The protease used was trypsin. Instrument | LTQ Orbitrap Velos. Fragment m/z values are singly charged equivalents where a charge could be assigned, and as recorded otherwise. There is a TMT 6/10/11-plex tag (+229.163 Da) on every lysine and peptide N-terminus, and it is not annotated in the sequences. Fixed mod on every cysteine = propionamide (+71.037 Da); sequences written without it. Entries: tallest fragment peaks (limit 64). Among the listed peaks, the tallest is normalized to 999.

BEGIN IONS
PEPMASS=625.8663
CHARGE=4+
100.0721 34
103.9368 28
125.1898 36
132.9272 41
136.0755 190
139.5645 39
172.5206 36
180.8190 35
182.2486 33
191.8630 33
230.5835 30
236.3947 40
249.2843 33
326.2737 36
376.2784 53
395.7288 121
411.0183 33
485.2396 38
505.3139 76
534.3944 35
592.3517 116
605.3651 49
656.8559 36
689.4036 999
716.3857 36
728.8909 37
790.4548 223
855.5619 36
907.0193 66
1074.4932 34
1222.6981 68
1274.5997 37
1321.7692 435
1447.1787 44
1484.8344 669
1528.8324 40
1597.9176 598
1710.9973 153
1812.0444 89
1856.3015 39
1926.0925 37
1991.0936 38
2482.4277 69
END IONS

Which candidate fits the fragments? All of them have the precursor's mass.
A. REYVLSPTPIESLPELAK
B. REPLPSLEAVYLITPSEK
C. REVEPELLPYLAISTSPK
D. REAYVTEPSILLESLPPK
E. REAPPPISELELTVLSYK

Option B: REPLPSLEAVYLITPSEK. Compare the matched b and y ions: 2 for A, 12 for B, 1 for C, 1 for D and 1 for E.

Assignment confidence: 0.99
Peak labels:
136.0755  Imm-Y
376.2784  y1
395.7288  y5²⁺
505.3139  y2
592.3517  y3
689.4036  y4
790.4548  y5
1222.6981  b9
1321.7692  b10
1484.8344  b11
1597.9176  b12
1710.9973  b13
1812.0444  b14